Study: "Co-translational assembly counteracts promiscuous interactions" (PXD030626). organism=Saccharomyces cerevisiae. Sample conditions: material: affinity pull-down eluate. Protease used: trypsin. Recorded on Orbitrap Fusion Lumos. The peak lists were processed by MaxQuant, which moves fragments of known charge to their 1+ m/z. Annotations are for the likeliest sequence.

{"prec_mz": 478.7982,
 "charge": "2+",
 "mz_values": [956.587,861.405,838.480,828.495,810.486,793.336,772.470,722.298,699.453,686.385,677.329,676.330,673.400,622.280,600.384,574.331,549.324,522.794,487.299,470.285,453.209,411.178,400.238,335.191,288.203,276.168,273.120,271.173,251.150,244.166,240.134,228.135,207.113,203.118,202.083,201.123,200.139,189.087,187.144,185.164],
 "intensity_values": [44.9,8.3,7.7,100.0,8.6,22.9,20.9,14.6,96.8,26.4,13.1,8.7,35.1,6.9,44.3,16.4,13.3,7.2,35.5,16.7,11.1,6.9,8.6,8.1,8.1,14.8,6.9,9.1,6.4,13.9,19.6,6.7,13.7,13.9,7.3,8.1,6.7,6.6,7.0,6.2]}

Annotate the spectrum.
mz,ion
240.134,b2-H2O
271.173,b5^2+
288.203,y2
487.299,y4
600.384,y5
699.453,y6
810.486,y7-H2O
828.495,y7
956.587,p

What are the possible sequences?
KEVLAQIR
How sure: confident, 99%

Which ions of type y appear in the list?
y2, y4, y5, y6 and y7.

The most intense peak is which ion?
m/z 828.495, ion y7, the last 7 residues (EVLAQIR), charge 1+.

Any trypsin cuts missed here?
Yes; the enzyme missed 1, after K1.